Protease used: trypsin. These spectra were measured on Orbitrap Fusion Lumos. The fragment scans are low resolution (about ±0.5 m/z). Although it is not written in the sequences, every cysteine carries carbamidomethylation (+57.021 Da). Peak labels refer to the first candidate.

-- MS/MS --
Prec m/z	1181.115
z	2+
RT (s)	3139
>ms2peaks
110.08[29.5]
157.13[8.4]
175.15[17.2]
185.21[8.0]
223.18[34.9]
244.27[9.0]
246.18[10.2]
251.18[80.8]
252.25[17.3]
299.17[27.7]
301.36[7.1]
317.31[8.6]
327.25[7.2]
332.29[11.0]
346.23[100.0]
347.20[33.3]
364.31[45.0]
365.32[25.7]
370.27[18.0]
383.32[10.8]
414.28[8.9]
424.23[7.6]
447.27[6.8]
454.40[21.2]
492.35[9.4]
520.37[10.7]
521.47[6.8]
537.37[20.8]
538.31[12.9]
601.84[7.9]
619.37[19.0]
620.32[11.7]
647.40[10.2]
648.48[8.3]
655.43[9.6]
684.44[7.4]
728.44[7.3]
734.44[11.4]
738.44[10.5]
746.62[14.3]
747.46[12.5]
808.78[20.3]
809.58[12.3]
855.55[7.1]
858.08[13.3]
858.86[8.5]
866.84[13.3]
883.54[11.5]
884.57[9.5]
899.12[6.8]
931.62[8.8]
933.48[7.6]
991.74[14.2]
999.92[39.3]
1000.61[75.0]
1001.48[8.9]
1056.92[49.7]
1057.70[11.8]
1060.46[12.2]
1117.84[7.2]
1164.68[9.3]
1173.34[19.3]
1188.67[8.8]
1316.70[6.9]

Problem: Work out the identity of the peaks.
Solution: y1 (175.15); y2 (246.18); y3 (317.31); y5 (537.37); y9 (931.62); y15²⁺ (858.08); y18²⁺ (999.92); b2 (251.18); b3 (364.31); b6 (647.40); b7 (746.62); b8 (883.54); y1-H2O (157.13); y3-H2O (299.17); b3-H2O (346.23); b7-H2O (728.44); a2 (223.18); a8 (855.55); a5 or y5-NH3 (520.37); y6-NH3 or a6 (619.37)

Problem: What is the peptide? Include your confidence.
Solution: {"HLLPSVVHYQQQGHTVGYAAR": 0.99}

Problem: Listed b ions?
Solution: b2, b3, b6, b7 and b8.

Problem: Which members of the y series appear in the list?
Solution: y1, y2, y3, y5, y9, y15 and y18.

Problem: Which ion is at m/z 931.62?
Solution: Assignment for m/z 931.62: y9, i.e. the last 9 residues (GHTVGYAAR), charge 1+.

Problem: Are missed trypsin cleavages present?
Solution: There are none.